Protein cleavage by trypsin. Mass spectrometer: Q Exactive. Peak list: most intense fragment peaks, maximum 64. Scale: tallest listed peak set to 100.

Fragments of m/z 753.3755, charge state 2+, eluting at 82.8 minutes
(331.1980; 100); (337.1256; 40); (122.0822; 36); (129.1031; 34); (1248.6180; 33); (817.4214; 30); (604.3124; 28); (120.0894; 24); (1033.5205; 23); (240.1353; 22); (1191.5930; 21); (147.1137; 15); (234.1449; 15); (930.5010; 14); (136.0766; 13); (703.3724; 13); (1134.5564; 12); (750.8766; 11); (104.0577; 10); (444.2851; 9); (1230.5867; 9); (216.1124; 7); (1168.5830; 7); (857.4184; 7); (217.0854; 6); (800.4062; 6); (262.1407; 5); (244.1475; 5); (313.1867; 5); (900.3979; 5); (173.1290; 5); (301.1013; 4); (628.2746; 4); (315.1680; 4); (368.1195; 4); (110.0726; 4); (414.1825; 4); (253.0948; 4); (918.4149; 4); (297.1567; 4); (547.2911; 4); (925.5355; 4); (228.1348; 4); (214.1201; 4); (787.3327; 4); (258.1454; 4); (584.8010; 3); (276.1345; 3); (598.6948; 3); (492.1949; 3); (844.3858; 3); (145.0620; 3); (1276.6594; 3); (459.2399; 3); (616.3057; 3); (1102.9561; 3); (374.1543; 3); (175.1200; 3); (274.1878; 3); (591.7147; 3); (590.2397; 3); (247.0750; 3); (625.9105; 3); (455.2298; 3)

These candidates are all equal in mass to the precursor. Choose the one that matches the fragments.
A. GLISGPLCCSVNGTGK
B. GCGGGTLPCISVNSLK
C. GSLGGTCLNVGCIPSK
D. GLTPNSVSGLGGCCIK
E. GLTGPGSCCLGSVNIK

Option: C; peptide: GSLGGTCLNVGCIPSK. Matches among the b and y ions: 1 for A, 1 for B, 16 for C, 1 for D and 1 for E.

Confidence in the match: 99%
Fragment annotation: {"y3": 331.1980, "y1-H2O": 129.1031, "y13": 1248.6180, "y8": 817.4214, "y6": 604.3124, "y10": 1033.5205, "b3-H2O": 240.1353, "y12": 1191.5930, "y1": 147.1137, "y2": 234.1449, "y9": 930.5010, "y7": 703.3724, "y11": 1134.5564, "y4": 444.2851, "y13-H2O": 1230.5867, "y8-NH3": 800.4062, "y3-H2O": 313.1867, "b4": 315.1680, "b4-H2O": 297.1567, "y5": 547.2911, "int LN": 228.1348, "int NV": 214.1201, "b3": 258.1454, "b2": 145.0620, "y13-NH3^2+": 616.3057, "b6-H2O": 455.2298}